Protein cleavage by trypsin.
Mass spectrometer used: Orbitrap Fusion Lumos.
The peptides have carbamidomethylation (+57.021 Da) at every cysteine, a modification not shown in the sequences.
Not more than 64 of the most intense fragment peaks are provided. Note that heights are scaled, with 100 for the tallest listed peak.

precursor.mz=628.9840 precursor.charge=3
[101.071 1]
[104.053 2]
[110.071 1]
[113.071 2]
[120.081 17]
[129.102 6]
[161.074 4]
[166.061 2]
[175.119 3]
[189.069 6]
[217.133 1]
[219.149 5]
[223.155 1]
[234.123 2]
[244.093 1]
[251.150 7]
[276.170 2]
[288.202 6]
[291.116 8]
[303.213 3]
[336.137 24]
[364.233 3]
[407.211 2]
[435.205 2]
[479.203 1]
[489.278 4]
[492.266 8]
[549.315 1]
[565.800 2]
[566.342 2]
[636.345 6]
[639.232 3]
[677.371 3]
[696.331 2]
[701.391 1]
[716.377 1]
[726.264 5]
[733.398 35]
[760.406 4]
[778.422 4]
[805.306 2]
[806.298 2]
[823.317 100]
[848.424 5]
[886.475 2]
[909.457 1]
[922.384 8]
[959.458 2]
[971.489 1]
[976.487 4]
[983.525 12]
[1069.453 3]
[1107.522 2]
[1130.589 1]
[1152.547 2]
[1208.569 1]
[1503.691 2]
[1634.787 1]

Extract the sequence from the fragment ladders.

Neutral precursor mass: 1883.930 Da, from m/z 628.9840 at charge 3+.

The y series is read from the C-terminus and starts from water plus a proton (19.018):
y1 175.119: +156.101 = R
y2 303.213: +128.094 = K
y ion 489.278: +186.065 = possibly W, or A + D, or E + G
y ion 636.345: +147.067 = F
y ion 733.398: +97.053 = P
y ion 848.424: +115.026 = D
y ion 976.487: +128.063 = Q
y ion 1107.522: +131.035 = M
y ion 1208.569: +101.047 = T
y ion 1634.787: +426.218 = a gap, left open
Beyond the last y ion, up to the whole peptide (MH+): 250.15 = possibly H + L/I

b series from the N-terminal end, starting value H+ (1.007):
b2 251.150: +250.143 = possibly H + L/I
b3 364.233: +113.083 = L/I
b5 549.315: +185.082 = possibly A + N, or G + Q
b6 677.371: +128.056 = Q
b7 778.422: +101.051 = T
b8 909.457: +131.035 = M
b10 1152.547: +243.090 = possibly D + Q, or E + N, or G + W

So far the sequence reads [250.143]L[185.082]QTMQDPF[186.065]KR, with masses in place of the unread parts. L stands for leucine or isoleucine, which have the same mass.

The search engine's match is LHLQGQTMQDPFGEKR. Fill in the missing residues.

- LH: calculated 250.143, observed 250.143
- QG: calculated 185.080, observed 185.082
- GE: calculated 186.064, observed 186.065
The whole peptide comes to 1883.931 Da, against 1883.930 measured.

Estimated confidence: 99%
What each peak is:
y6 733.398
imm(F) 120.081
b2 251.150
y5 636.345
y7 848.424
b7 778.422
b7-H2O 760.406
y4 489.278
y8 976.487
b6 677.371
b3 364.233
y2 303.213
y1 175.119
imm(M) 104.053
y8-NH3 959.458
b10 1152.547
y13-H2O 1503.691
y9 1107.522
y14 1634.787
b8 909.457
a2 223.155
y6-NH3 716.377
y10 1208.569
imm(H) 110.071
imm(Q) 101.071
b5 549.315